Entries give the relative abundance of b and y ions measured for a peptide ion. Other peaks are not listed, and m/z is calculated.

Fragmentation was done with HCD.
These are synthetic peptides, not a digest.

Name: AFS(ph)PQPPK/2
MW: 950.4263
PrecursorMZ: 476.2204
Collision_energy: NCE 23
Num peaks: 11
147.113 15 y1
219.113 41 b2
244.166 14 y2
341.218 97 y3
386.111 35 b3
440.702 31 y7^2
469.277 4 y4
566.330 53 y5
611.223 35 b5
733.328 100 y6
880.396 5 y7

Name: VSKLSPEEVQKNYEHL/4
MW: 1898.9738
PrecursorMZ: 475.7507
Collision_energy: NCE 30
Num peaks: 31
132.102 39 y1
187.108 9 b2
258.163 3 b5^2
269.161 38 y2
306.689 5 b6^2
315.203 2 b3
371.211 7 b7^2
398.203 5 y3
402.206 8 y6^2
428.287 5 b4
435.732 3 b8^2
462.561 34 y11^3
466.235 9 y7^2
515.319 22 b5
515.769 25 y8^2
549.295 3 b10^2
561.267 12 y4
571.965 20 y14^3
580.291 36 y9^2
590.300 3 b15^3
600.976 100 y15^3
613.343 5 b11^2
644.812 20 y10^2
675.310 37 y5
693.338 73 y11^2
736.854 56 y12^2
793.396 63 y13^2
803.405 20 y6
870.457 6 b8
931.463 8 y7
1030.532 5 y8

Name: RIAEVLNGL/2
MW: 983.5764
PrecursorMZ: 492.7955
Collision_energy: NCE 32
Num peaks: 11
132.102 17 y1
189.123 25 y2
270.192 1 b2
303.166 6 y3
341.230 4 b3
427.248 7 b8^2
470.272 53 b4
569.341 100 b5
682.425 51 b6
796.468 30 b7
853.489 15 b8

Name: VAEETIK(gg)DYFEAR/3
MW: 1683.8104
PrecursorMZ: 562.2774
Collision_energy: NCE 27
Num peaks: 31
171.113 76 b2
175.119 9 y1
246.156 29 y2
261.637 4 y4^2
300.155 14 b3
343.169 6 y5^2
375.199 38 y3
429.198 8 b4
443.237 3 b7^2
500.751 5 b8^2
521.751 64 y7^2
522.267 100 y4
530.246 10 b5
578.293 30 y8^2
582.283 1 b9^2
628.817 43 y9^2
643.330 8 b6
655.817 2 b10^2
685.330 46 y5
693.338 26 y10^2
720.338 4 b11^2
757.860 71 y11^2
793.378 89 y12^2
800.357 84 y6
885.468 2 b7
1000.495 4 b8
1042.495 40 y7
1155.579 7 y8
1163.558 1 b9
1256.627 6 y9
1385.670 1 y10

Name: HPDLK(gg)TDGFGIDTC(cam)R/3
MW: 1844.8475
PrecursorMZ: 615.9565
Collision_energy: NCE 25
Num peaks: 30
175.119 5 y1
235.119 11 b2
335.150 3 y2
350.146 1 b3
353.188 6 b5^2
403.711 5 b6^2
434.703 7 y7^2
436.197 16 y3
461.225 13 b7^2
463.230 7 b4
489.736 5 b8^2
551.224 60 y4
563.270 20 b9^2
571.251 3 y10^2
591.781 9 b10^2
648.323 9 b11^2
664.308 22 y5
705.368 8 b5
705.836 3 b12^2
721.330 100 y6
748.862 3 y12^2
854.902 30 y14^2
868.398 14 y7
921.442 6 b7
925.420 27 y8
978.464 5 b8
1040.447 10 y9
1125.532 3 b9
1141.494 8 y10
1182.554 2 b10

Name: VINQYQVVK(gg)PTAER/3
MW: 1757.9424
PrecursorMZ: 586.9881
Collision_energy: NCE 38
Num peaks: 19
175.119 13 y1
213.160 10 b2
287.153 4 y5^2
304.162 2 y2
327.203 5 b3
375.199 4 y3
408.222 5 y6^2
455.261 4 b4
457.756 1 y7^2
476.246 8 y4
573.299 100 y5
618.325 3 b5
746.383 2 b6
815.437 27 y6
845.452 1 b7
914.505 29 y7
1013.574 20 y8
1141.632 14 y9
1304.696 10 y10

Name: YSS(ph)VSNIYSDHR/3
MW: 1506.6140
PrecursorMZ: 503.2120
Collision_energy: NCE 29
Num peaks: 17
175.119 13 y1
251.103 10 b2
257.622 4 y4^2
312.178 82 y2
339.154 12 y5^2
395.696 5 y6^2
418.101 3 b3
427.205 11 y3
452.717 5 y7^2
496.233 16 y8^2
514.237 75 y4
677.300 100 y5
718.244 11 b6
790.384 15 y6
831.328 8 b7
904.427 7 y7
991.459 12 y8